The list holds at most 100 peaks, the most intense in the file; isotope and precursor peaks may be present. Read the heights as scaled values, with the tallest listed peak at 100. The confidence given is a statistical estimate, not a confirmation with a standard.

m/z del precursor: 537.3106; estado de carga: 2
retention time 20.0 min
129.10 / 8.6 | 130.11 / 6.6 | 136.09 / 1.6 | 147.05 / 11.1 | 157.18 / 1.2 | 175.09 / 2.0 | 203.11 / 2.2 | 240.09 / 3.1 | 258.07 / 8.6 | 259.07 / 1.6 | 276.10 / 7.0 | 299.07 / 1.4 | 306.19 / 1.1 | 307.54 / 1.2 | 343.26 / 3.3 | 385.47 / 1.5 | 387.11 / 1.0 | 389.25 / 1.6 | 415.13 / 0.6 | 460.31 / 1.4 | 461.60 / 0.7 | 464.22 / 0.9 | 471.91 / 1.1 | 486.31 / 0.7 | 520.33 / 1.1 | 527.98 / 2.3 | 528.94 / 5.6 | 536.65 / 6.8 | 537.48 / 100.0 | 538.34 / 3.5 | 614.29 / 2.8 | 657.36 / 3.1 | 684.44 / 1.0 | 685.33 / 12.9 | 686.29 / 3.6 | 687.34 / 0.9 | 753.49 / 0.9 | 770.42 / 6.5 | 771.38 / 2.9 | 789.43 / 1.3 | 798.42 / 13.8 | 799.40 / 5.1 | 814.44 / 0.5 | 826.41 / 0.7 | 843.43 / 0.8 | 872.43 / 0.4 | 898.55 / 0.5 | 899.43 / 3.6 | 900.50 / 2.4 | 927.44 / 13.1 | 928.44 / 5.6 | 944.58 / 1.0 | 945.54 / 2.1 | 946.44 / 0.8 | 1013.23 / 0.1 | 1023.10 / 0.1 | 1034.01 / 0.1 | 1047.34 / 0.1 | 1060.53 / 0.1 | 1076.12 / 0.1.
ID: MVRVQAIEK (almost certain, 99%)
Modifications: none; Calculated monoisotopic mass: 1072.6063 Da; Error: +0.3 ppm; Share of listed intensity explained: 41%; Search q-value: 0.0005
Fragment ions: y1 at 147.05, y2 at 276.10, y3 at 389.25, y4 at 460.31, y7 at 843.43, y8^2 at 471.91, b3 at 387.11, b4 at 486.31, b5 at 614.29, b6 at 685.33, b6^2 at 343.26, b7 at 798.42, b8 at 927.44, b8^2 at 464.22, y1-H2O at 129.10, y2-H2O at 258.07, y7-NH3 at 826.41, a2 at 203.11, a6 at 657.36, a8 at 899.43, b6 iso1 at 686.29, b7 iso1 at 799.40, b8 iso1 at 928.44

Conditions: The digesting enzyme was trypsin. Instrument: Orbitrap Fusion (fragmentation by HCD). Fragment masses are of low resolution, good to about 0.5 m/z.